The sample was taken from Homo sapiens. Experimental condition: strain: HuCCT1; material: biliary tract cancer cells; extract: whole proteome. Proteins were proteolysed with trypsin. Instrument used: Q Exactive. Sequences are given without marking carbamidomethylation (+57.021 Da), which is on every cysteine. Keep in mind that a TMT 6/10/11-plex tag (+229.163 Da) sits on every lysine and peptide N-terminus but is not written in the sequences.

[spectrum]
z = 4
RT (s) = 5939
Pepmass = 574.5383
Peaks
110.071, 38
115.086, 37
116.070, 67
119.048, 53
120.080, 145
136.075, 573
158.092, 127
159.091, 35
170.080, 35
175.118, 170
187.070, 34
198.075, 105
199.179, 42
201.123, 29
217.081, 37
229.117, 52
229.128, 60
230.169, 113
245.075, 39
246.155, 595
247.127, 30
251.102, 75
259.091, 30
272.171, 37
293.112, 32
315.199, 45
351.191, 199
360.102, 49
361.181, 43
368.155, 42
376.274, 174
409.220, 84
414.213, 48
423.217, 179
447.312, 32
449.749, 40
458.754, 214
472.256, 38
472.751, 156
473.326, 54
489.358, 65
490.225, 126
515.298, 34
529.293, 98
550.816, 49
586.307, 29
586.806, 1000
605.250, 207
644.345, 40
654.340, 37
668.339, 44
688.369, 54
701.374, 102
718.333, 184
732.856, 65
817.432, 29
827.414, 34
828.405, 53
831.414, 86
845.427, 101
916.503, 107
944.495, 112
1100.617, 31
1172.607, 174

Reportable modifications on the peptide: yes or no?
Yes, specifically deamidation on Q15.

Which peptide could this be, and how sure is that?
RAEDGSVIDYELIDQ(deam)DAR
Estimated probability: 0.99

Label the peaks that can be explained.
mz,ion
136.08,imm. Y
158.09,y1-17
175.12,y1
187.07,internal DA
201.12,internal ID-28
217.08,internal ED-28
229.12,internal ID
229.13,y2-17
230.17,intact tag
245.08,internal ED
246.16,y2
293.11,internal YE
351.19,b4(2+)
360.10,internal DQ(deam)D
361.18,y3
414.21,b6-18(2+)
423.22,b6(2+)
472.75,b7(2+)
490.23,y4
529.29,b8(2+)
586.81,b9(2+)
605.25,y5
668.34,b10(2+)
701.37,b4
718.33,y6
732.86,b11(2+)
817.43,a6
827.41,b6-18
828.41,b6-17
831.41,y7
845.43,b6
916.50,a7
944.50,b7
1172.61,b9